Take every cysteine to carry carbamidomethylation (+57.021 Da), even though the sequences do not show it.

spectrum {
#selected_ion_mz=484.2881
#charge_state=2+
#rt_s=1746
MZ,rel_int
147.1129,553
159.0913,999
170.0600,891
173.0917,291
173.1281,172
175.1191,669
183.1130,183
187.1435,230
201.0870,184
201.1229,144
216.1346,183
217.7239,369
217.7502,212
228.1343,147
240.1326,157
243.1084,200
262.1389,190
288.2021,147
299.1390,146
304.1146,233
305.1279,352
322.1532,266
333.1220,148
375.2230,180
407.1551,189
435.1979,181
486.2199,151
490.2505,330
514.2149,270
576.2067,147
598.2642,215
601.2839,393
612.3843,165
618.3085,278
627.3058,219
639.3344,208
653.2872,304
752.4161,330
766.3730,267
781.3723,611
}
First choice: GGQLQPVLR, probable, 90%
Molecular formula: C42H74N14O12; Intensity explained: 10%; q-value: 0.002; Protein: tRNA (34-2'-O)-methyltransferase regulator WDR6 (WDR6, A7Z052); Species: Bos taurus; Measured neutral mass: 966.562 Da
Peaks accounted for:
y1	175.12
y2	288.20
y5	612.38
b3	243.11

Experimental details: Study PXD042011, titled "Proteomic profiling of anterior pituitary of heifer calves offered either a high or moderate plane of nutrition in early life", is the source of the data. Sample origin: Bos taurus. The sample: material: anterior pituitary; treatment: high plane of nutrition; time: 21 weeks of age. Peptides were produced with trypsin as the protease. Acquired on Q Exactive HF with HCD.